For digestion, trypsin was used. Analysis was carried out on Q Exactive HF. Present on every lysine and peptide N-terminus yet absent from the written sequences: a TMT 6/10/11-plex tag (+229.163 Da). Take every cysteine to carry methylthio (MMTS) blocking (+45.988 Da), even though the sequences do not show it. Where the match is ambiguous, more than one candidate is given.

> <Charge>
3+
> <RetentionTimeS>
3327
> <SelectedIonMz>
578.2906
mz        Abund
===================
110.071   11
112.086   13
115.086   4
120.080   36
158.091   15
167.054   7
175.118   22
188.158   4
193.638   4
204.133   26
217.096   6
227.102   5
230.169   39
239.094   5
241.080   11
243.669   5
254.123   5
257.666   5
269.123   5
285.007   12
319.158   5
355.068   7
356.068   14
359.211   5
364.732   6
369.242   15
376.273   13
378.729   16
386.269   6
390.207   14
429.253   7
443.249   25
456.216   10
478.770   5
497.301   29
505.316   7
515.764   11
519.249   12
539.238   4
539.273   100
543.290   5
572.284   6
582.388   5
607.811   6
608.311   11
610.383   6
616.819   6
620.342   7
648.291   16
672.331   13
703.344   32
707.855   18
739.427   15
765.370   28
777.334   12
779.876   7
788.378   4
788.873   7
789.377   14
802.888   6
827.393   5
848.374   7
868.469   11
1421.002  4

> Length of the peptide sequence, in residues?
12 amino acid residues.

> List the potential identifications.
RQLEEAEEESQR 0.99

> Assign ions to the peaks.
immonium R-17 112.086
y1-17 158.091
y1 175.118
b1^2 193.638
intact tag 230.169
b2^2 257.666
b4^2 378.729
b1 386.269
y3 390.207
b5^2 443.249
b6^2 478.770
b2-17 497.301
y4 519.249
b7^2 543.290
precursor-18^3 572.284
b8^2 607.811
b3-17 610.383
y5 648.291
b9^2 672.331
b4-17 739.427
y6 777.334
b11^2 779.876
y7 848.374
b5-17 868.469

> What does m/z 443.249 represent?
The ion b5^2 gives the peak at m/z 443.249; it corresponds to the first 5 residues (RQLEE), charge 2+.

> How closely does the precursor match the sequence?
The expected m/z is 578.2936, making the error -5.2 ppm.

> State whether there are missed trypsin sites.
Number missed: 1, directly after R1.

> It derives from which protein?
Myosin-11 (Fragments) (Myh11, Q63862, Rattus norvegicus), residues 1239 to 1250 (other genes whose proteins hold it: 1).